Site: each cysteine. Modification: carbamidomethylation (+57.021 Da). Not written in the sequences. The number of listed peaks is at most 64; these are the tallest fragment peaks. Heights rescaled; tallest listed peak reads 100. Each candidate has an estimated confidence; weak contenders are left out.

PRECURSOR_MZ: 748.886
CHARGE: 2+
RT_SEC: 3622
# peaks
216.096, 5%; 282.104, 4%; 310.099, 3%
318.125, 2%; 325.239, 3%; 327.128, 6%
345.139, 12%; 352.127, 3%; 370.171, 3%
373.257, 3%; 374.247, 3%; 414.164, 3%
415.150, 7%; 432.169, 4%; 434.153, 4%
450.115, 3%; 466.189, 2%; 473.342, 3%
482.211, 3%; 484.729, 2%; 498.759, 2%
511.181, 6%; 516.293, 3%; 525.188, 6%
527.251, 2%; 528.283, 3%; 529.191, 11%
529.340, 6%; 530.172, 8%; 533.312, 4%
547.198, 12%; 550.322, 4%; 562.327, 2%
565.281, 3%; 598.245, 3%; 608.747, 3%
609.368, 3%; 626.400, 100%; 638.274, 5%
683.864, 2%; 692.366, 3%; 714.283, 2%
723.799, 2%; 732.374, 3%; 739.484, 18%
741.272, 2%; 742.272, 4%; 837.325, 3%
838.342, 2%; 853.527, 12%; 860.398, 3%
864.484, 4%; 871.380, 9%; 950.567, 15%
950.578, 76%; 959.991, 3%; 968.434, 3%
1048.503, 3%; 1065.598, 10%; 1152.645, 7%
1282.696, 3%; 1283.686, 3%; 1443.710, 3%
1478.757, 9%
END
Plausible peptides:
* NTESDPNLPGVVVR	0.99
Elemental formula: C63H105N19O23
Monoisotopic mass: 1495.7631 Da
Share of listed intensity explained: 68%
Bonds covered: 9 of 13
Protein: Phospholipid-transporting ATPase neo1 (neo1, Q10309)
Position in protein: 378-391
Order taken from the database: N1-T2, G10-V11, V12-R14
Labelled peaks:
| m/z | ion |
|---|---|
| 216.096 | b2 |
| 327.128 | b3-H2O |
| 345.139 | b3 |
| 373.257 | y3 |
| 414.164 | b4-H2O |
| 415.150 | b4-NH3 |
| 432.169 | b4 |
| 529.191 | b5-H2O |
| 529.340 | y5 |
| 530.172 | b5-NH3 |
| 533.312 | y10++ |
| 547.198 | b5 |
| 609.368 | y6-NH3 |
| 626.400 | y6 |
| 739.484 | y7 |
| 741.272 | b7-NH3 |
| 853.527 | y8 |
| 871.380 | b8 |
| 950.578 | y9 |
| 968.434 | b9 |
| 1065.598 | y10 |
| 1152.645 | y11 |

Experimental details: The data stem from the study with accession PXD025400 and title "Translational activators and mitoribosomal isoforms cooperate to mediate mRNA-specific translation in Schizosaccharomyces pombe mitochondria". Sample species: Schizosaccharomyces pombe 927. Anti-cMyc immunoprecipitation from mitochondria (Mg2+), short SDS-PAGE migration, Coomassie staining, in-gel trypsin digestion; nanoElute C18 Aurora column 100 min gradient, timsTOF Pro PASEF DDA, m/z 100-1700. The sample: material: mitochondria; extract: anti-cMyc immunoprecipitate. Proteolysis was carried out with trypsin. Spectra were acquired on timsTOF Pro.